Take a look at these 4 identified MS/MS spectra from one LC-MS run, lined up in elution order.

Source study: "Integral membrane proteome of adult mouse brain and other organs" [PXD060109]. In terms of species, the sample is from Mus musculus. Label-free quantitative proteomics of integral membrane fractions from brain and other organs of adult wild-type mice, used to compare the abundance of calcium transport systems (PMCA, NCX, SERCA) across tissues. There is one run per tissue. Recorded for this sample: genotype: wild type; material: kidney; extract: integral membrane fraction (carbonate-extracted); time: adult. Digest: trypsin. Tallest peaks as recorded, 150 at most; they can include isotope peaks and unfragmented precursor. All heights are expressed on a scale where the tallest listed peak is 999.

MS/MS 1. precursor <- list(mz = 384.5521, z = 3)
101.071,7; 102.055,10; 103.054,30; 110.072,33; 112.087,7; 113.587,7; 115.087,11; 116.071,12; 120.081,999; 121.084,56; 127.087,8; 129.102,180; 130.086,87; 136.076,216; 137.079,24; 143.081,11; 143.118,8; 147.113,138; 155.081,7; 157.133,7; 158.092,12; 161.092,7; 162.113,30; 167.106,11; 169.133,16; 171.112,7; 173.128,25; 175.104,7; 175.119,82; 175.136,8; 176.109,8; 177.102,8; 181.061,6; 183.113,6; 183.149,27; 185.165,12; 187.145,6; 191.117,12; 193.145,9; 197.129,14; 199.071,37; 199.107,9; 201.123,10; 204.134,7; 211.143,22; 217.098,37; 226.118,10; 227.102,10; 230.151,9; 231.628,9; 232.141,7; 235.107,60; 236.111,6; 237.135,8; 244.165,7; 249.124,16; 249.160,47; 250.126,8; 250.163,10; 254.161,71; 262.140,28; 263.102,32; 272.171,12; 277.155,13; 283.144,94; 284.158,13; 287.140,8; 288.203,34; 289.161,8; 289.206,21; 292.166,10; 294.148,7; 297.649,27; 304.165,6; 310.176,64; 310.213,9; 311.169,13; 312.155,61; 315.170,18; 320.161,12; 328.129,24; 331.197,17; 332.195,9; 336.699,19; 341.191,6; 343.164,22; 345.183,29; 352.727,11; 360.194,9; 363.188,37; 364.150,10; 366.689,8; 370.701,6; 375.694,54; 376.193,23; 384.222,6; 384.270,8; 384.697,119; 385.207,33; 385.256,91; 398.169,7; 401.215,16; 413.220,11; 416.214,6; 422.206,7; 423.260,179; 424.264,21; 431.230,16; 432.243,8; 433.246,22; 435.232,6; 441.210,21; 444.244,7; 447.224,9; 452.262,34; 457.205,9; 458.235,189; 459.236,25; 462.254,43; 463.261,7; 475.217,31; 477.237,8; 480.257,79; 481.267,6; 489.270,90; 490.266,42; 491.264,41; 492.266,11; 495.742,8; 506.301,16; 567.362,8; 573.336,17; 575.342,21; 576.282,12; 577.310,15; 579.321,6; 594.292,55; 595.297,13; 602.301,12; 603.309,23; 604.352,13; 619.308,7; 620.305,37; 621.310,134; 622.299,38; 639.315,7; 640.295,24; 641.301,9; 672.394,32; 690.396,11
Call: RPPEPLVTDK (0.99)
Measured neutral mass: 1150.634 Da
Ions assigned: 102.06 Imm-E, 112.09 Imm-R-NH3, 129.10 y1-H2O+, 130.09 y1-NH3+, 147.11 y1+, 167.11 b3-H2O++, 176.11 b3++, 231.63 y4++, 237.14 b2-NH3+, 254.16 b2+, 262.14 y2+, 289.16 b5++, 336.70 y6++, 345.18 y3-H2O+, 363.19 y3+, 444.24 y4-H2O+, 452.26 a4+, 462.25 y4+, 463.26 y4+ iso1, 480.26 b4+, 489.27 y9-H2O++, 575.34 y5+, 577.31 b5+, 672.39 y6+, 690.40 b6+

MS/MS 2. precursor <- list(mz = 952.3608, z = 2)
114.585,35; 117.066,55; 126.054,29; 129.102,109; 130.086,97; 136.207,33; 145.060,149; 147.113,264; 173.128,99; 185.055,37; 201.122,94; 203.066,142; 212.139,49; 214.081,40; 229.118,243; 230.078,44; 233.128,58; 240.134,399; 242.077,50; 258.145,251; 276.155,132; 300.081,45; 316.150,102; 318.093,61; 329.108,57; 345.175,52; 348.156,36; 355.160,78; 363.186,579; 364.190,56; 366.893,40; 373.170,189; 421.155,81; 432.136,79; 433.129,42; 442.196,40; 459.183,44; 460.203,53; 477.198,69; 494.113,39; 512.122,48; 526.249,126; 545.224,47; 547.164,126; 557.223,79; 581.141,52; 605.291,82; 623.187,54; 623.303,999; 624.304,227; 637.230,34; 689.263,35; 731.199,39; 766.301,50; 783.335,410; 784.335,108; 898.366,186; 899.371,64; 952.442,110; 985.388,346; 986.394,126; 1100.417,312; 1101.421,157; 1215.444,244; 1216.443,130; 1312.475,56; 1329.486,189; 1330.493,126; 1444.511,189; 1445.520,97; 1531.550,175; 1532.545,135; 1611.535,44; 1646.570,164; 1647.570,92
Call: GSLDSDNDDSDC(+57.02)PYSEK (0.99)
Measured neutral mass: 1902.707 Da
Ions assigned: 117.07 a2+, 129.10 y1-H2O+, 130.09 y1-NH3+, 145.06 b2+, 147.11 y1+, 173.13 internal SL-CO, 185.06 internal DS-H2O, 201.12 internal SL, 203.07 internal DS, 229.12 internal LD, 230.08 internal DN, 240.13 b3-H2O+, 258.15 b3+, 276.16 y2+, 300.08 internal DSD-H2O, 316.15 internal SLD, 318.09 internal DSD, 345.18 y3-H2O+, 348.16 internal PYS, 355.16 b4-H2O+, 363.19 y3+, 364.19 y3+ iso1, 373.17 b4+, 421.16 internal C(+57.02)PY, 432.14 internal DSDN, 442.20 b5-H2O+, 460.20 b5+, 477.20 internal PYSE, 526.25 y4+, 557.22 b6-H2O+, 605.29 y5-H2O+, 623.30 y5+, 624.30 y5+ iso1, 766.30 y6-NH3+, 783.34 y6+, 784.34 y6+ iso1, 898.37 y7+, 899.37 y7+ iso1, 985.39 y8+, 986.39 y8+ iso1, 1100.42 y9+, 1101.42 y9+ iso1, 1215.44 y10+, 1216.44 y10+ iso1, 1329.49 y11+, 1330.49 y11+ iso1, 1444.51 y12+, 1445.52 y12+ iso1, 1531.55 y13+, 1532.55 y13+ iso1, 1611.54 b15-NH3+, 1646.57 y14+, 1647.57 y14+ iso1

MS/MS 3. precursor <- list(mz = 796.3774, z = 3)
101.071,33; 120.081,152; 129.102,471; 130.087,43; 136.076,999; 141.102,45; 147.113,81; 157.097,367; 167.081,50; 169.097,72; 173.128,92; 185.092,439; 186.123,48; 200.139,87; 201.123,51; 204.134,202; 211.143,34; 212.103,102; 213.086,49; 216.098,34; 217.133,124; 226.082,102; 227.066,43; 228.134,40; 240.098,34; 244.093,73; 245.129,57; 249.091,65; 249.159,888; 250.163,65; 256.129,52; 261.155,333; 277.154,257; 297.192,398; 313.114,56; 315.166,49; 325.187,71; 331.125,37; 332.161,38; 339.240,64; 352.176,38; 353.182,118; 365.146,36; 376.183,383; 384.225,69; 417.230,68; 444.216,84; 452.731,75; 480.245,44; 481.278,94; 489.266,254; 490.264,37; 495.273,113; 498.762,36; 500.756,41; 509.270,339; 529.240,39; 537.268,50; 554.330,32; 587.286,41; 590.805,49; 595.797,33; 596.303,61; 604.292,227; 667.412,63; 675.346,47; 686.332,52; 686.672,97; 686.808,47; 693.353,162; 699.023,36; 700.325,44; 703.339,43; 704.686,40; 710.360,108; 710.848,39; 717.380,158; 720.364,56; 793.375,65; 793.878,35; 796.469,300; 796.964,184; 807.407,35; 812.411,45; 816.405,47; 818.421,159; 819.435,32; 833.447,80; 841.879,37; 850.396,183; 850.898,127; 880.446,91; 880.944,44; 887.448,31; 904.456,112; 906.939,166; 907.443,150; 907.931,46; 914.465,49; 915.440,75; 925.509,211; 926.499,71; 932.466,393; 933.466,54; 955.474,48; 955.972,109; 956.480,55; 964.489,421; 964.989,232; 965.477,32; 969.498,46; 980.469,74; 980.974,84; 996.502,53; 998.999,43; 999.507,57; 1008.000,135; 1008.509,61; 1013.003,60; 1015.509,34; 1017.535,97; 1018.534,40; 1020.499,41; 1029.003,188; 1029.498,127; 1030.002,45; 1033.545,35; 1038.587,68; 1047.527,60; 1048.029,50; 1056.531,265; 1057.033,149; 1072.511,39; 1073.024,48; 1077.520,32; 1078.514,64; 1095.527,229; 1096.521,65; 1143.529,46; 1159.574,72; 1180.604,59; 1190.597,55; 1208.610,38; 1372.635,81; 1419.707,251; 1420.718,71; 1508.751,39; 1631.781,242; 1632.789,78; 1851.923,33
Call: ENSPFINNVEVERESYFEGK (0.99)
Measured neutral mass: 2386.110 Da
Ions assigned: 120.08 Imm-F, 129.10 y1-H2O+, 130.09 y1-NH3+, 136.08 Imm-Y, 147.11 y1+, 186.12 y2-H2O+, 204.13 y2+, 216.10 a2+, 226.08 b2-H2O+, 227.07 b2-NH3+, 244.09 b2+, 313.11 b3-H2O+, 315.17 y3-H2O+, 331.13 b3+, 480.25 y4+, 686.33 y17+++, 686.67 y17+++ iso1, 793.38 y13++, 793.88 y13++ iso1, 841.88 y14-NH3++, 850.40 y14++, 850.90 y14++ iso1, 906.94 y15++, 907.44 y15++ iso1, 980.47 y16++, 980.97 y16++ iso1, 1029.00 y17++, 1029.50 y17++ iso1, 1030.00 y17++ iso2, 1072.51 y18++, 1372.64 b12+

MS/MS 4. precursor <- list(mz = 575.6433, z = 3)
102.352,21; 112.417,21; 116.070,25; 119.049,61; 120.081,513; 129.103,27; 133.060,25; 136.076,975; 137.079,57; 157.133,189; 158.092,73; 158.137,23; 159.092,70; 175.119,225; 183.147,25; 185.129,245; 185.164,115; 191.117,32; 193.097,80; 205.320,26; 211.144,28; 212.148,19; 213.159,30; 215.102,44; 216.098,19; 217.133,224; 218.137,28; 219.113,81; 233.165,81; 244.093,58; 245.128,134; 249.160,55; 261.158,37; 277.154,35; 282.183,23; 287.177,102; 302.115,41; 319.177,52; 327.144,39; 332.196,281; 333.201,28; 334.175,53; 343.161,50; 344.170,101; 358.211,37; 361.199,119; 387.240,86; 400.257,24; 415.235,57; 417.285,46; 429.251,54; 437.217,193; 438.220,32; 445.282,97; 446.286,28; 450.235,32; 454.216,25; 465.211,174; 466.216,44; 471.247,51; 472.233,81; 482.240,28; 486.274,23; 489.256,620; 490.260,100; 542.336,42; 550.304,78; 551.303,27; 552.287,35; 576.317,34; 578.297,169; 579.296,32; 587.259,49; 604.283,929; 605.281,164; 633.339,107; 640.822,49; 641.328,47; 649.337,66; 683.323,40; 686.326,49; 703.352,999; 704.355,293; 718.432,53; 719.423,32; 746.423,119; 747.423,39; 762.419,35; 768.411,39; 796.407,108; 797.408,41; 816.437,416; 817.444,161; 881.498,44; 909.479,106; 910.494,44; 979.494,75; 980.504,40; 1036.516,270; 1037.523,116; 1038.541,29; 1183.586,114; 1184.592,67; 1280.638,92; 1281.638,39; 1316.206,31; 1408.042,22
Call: IAFLPFGYLVDQWR (0.99)
Measured neutral mass: 1723.908 Da
Ions assigned: 120.08 Imm-F, 136.08 Imm-Y, 137.08 Imm-Y iso1, 157.13 a2+, 158.09 y1-NH3+, 158.14 a2+ iso1, 159.09 Imm-W, 175.12 y1+, 185.13 b2+, 185.16 internal LV-CO, 191.12 internal AF-CO, 211.14 internal LP, 213.16 internal LV, 215.10 internal VD, 216.10 internal DQ-CO, 219.11 internal AF, 233.17 internal FL-CO, 244.09 internal DQ, 245.13 y3++, 249.16 internal YL-CO, 261.16 internal FL, 277.15 internal YL, 332.20 b3+, 333.20 b3+ iso1, 334.18 internal GYL, 343.16 internal VDQ, 344.17 y2-NH3+, 358.21 internal FLP, 361.20 y2+, 415.24 internal LPFG, 417.29 a4+, 429.25 internal AFLP, 445.28 b4+, 446.29 b4+ iso1, 465.21 internal PFGY, 466.22 internal PFGY iso1, 471.25 y3-H2O+, 472.23 y3-NH3+, 489.26 y3+, 490.26 y3+ iso1, 542.34 b5+, 578.30 internal PFGYL, 579.30 internal PFGYL iso1, 587.26 y4-NH3+, 604.28 y4+, 605.28 y4+ iso1, 640.82 y10++, 641.33 y10++ iso1, 686.33 y5-NH3+, 703.35 y5+, 704.36 y5+ iso1, 718.43 a7+, 746.42 b7+, 747.42 b7+ iso1, 816.44 y6+, 817.44 y6+ iso1, 909.48 b8+, 979.49 y7+, 980.50 y7+ iso1, 1036.52 y8+, 1037.52 y8+ iso1, 1183.59 y9+, 1184.59 y9+ iso1, 1280.64 y10+, 1281.64 y10+ iso1